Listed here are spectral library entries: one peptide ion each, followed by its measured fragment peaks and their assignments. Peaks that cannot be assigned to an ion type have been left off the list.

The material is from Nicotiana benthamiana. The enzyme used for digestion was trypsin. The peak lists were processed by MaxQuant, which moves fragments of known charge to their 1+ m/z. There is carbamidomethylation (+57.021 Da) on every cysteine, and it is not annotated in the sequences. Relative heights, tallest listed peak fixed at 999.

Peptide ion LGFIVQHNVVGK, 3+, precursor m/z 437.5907
• 101.071: 79 Imm-Q
• 110.071: 452 Imm-H
• 120.081: 999 Imm-F
• 129.102: 341 y1-H2O+
• 130.086: 167 y1-NH3+
• 143.118: 339 a2+
• 147.113: 233 y1+
• 171.113: 349 b2+
• 177.102: 184 internal GF-CO
• 186.124: 77 y2-H2O+
• 187.108: 69 y2-NH3+
• 204.134: 502 y2+
• 205.097: 160 internal GF
• 228.134: 87 internal VQ
• 233.165: 267 internal FI-CO
• 261.160: 126 internal FI
• 303.202: 117 y3+
• 318.181: 326 b3+
• 327.191: 61 y6++
• 382.707: 82 y7-NH3++
• 516.311: 121 y5+
• 653.373: 462 y6+
• 764.405: 161 y7-NH3+
• 781.431: 611 y7+
• 880.500: 872 y8+
• 993.584: 455 y9+
• 1140.652: 170 y10+
• 1197.673: 819 y11+
Match confidence: 0.99